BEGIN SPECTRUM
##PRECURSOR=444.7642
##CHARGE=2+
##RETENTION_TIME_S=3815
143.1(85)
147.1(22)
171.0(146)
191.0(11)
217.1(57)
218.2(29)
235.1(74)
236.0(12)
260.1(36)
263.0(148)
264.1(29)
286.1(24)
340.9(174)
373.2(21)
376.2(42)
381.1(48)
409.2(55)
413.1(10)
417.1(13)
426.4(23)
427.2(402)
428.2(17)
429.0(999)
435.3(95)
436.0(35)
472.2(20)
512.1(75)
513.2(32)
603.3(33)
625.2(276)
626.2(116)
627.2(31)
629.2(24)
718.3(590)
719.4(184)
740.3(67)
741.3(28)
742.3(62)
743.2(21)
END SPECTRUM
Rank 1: AVDMVLIK (99%)
Molecular formula: C40H73N9O11S; Calculated monoisotopic mass: 887.5150 Da; Mass error: -1.3 ppm; Intensity explained: 32%
Fragment matches: a2 143.1, y1 147.1, b2 171.0, y2 260.1, b3 286.1, y3 373.2, y7++ 409.2, b4 417.1, y5 603.3, b6 629.2, y6 718.3, y6 isotope 719.4, b7 742.3, b7 isotope 743.2

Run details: The sample was obtained from Pieris rapae rapae. Experimental condition: health: wild-caught adult male. Enzymatic digestion was performed using trypsin. Instrument used: Orbitrap Fusion Lumos. Fragmentation used: CID. Fragment masses are of low resolution, good to about 0.5 m/z.